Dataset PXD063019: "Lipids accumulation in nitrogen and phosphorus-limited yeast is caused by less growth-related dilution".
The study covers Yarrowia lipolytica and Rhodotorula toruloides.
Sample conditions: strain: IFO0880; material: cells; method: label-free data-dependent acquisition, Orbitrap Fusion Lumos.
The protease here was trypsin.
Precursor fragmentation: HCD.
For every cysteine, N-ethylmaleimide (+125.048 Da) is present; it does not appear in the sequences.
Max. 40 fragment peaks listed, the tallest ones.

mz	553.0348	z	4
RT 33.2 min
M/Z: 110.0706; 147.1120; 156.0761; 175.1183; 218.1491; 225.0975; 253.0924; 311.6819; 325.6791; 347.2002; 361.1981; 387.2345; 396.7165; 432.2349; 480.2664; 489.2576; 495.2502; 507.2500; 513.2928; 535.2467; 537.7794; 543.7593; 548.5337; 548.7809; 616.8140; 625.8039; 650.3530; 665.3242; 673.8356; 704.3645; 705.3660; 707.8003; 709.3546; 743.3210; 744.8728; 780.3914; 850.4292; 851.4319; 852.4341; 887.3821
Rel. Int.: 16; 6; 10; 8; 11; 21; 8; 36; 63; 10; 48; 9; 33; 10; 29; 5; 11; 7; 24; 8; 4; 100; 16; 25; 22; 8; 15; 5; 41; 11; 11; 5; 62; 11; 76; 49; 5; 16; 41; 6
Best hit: RWLGHAAANGTDADRETIVR
How sure: secure, 99%
Modifications: none; Chemical formula: C93H149N33O30; Calculated monoisotopic mass: 2208.1148 Da; Matched intensity: 64%; Backbone bonds with an ion: 10 of 19; Measured neutral mass: 2208.110 Da; Order taken from the database: R1-G4, G10-T11, A13-D14, R15-V19
Explained peaks: 110.0706 = immonium H, 175.1183 = y1, 325.6791 = b5^2, 361.1981 = b6^2, 387.2345 = y6^2, 396.7165 = b7^2, 432.2349 = b8^2, 480.2664 = y8^2, 489.2576 = b9^2, 513.2928 = b4, 537.7794 = y9^2, 548.5337 = p-H2O^4, 548.7809 = p-NH3^4, 616.8140 = y11^2, 625.8039 = b12^2, 650.3530 = b5, 665.3242 = y12-NH3^2, 673.8356 = y12^2, 704.3645 = b6-NH3, 709.3546 = y13^2, 744.8728 = y14^2, 780.3914 = y15^2